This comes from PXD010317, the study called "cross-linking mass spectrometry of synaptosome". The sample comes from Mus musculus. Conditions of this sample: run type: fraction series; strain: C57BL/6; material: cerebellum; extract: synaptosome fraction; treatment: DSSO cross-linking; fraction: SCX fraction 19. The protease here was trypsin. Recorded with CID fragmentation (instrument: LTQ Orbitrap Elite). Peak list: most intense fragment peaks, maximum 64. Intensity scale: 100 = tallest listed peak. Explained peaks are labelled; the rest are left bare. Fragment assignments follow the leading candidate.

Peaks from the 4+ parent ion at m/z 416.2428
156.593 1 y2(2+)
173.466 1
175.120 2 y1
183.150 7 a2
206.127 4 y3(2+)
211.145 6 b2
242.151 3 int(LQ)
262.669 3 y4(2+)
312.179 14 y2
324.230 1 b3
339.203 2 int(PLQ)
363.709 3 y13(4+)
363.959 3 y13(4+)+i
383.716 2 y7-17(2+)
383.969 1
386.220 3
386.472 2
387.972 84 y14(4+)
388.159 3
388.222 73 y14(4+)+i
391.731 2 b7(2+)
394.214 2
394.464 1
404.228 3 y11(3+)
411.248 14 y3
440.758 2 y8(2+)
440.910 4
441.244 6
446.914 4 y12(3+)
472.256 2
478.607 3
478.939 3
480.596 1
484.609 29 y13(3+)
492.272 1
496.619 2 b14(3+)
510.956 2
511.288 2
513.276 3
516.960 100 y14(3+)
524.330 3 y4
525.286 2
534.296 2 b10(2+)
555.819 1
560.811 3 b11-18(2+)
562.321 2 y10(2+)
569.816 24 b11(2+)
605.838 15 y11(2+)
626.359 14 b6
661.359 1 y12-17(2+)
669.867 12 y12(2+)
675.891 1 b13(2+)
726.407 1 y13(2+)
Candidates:
#1 LPLQSSRPTSALVHR, very high
Monoisotopic mass: 1660.9373 Da; Explained intensity: 91%; Backbone bonds with an ion: 12 of 14; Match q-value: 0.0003; Observed mass: 1660.942 Da